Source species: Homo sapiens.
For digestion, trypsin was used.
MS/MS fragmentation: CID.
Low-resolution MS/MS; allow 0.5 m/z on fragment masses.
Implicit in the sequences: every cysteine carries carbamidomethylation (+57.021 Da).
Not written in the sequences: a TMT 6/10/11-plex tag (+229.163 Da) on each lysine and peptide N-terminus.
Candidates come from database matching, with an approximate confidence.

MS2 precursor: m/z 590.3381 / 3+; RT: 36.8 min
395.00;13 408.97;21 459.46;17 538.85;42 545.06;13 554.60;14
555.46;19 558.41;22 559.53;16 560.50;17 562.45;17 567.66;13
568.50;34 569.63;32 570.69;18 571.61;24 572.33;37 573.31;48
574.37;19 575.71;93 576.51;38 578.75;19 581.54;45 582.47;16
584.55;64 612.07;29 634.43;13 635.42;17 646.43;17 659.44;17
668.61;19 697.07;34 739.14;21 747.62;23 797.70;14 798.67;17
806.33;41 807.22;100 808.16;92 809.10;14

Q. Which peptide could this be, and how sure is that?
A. KTQTSMSLGTTR
Confidence in the match: 0.99

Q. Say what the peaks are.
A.
  584.55 prec-H2O^3
  568.50 b6^2
  697.07 b9^2
  612.07 b7^2
  747.62 b10^2
  408.97 b3^2
  668.61 b8^2
  459.46 b4^2
  634.43 y6